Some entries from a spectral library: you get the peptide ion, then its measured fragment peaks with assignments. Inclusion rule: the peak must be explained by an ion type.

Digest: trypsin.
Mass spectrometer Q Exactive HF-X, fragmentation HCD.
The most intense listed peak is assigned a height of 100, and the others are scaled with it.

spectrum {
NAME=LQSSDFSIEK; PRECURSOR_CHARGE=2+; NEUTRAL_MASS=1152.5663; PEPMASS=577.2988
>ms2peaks
ion 101.073: 5 immonium Q
ion 120.083: 9 immonium F
ion 129.104: 16 y1-H2O
ion 130.088: 9 y1-NH3
ion 147.115: 20 y1
ion 173.131: 6 int. SI-CO
ion 201.126: 6 int. SI
ion 214.158: 6 a2
ion 216.101: 4 int. QS
ion 225.127: 30 b2-NH3
ion 242.153: 49 b2
ion 258.149: 10 y2-H2O
ion 276.160: 12 y2
ion 329.187: 7 b3
ion 389.246: 9 y3
ion 437.171: 4 int. SSDF
ion 476.277: 15 y4
ion 511.750: 20 y9-H2O^2
ion 568.292: 4 prec-H2O^2
ion 623.349: 17 y5
ion 738.377: 7 y6
ion 825.412: 13 y7
ion 894.432: 6 y8-H2O
ion 912.443: 100 y8
ion 1023.478: 21 y9-NH3
ion 1040.510: 6 y9
}
Assignment confidence: 99%